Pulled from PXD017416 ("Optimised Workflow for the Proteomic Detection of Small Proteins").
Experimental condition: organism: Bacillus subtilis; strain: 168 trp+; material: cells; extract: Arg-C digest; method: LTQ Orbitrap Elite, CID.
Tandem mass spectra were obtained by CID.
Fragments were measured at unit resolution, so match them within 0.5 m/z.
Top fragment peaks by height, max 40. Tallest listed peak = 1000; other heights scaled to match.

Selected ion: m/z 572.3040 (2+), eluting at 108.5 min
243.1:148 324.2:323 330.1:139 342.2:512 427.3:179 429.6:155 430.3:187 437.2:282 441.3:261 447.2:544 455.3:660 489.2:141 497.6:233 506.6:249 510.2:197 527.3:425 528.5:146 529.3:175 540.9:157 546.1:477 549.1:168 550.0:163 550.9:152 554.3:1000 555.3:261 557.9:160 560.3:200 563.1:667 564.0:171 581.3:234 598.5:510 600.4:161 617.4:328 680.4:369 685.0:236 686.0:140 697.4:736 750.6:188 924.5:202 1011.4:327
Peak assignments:
mz,ion
430.3,y4-NH3
447.2,y4
510.2,b5-NH3
527.3,b5
529.3,y5-NH3
546.1,y5
563.1,precursor-H2O++
581.3,b6-NH3
598.5,b6
600.4,y6-NH3
617.4,y6
697.4,b7
924.5,b9
1011.4,b10
Proposed sequence: AIDNLAVNLSN
Assignment confidence: 0.99
Mods: none
Calculated mass: 1142.5932 Da
Precursor mass error: +0.3 ppm
Explained intensity: 43%
Backbone bonds with an ion: 5 of 10
Precursor neutral mass: 1142.593 Da
Peptide ends: one end was not made by the enzyme
Order not fixed by the main ion series: A1-L5, N8-L9